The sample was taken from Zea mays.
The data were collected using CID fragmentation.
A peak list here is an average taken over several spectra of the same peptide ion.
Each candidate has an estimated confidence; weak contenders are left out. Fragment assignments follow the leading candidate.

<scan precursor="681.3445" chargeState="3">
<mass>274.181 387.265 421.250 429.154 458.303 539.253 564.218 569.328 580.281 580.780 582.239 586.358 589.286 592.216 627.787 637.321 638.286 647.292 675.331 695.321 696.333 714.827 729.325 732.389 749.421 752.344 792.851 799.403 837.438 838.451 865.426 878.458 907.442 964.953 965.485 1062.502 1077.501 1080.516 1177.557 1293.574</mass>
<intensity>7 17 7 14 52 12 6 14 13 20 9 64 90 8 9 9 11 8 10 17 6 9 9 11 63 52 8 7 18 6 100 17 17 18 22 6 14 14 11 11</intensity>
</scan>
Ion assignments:
- 274.181: y2
- 387.265: y3
- 421.250: internal HLGI
- 429.154: internal PDSE
- 458.303: y4
- 539.253: b10 2+
- 569.328: y5-NH3
- 580.281: y10-H2O 2+
- 580.780: y10-NH3 2+
- 582.239: b5
- 586.358: y5
- 589.286: y10 2+
- 592.216: internal PDSEY
- 637.321: y11-NH3 2+
- 638.286: b12-H2O 2+
- 647.292: b12 2+
- 675.331: prec-H2O 3+
- 695.321: b6
- 696.333: b6 isotope
- 732.389: y6-NH3
- 749.421: y6
- 752.344: b7
- 792.851: b14 2+
- 799.403: y14 2+
- 837.438: a8
- 838.451: a8 isotope
- 865.426: b8
- 878.458: y7
- 907.442: y16 2+
- 964.953: y17 2+
- 965.485: y8
- 1062.502: y9-H2O
- 1077.501: b10
- 1080.516: y9
- 1177.557: y10
- 1293.574: b12
Peptide matches:
* IDSEHLGIPDSEYQAIVR: secure
Modified residues: none
Elemental formula: C89H140N24O31
Calculated monoisotopic mass: 2041.0116 Da
Matched intensity: 96%
Bond coverage: 15 of 17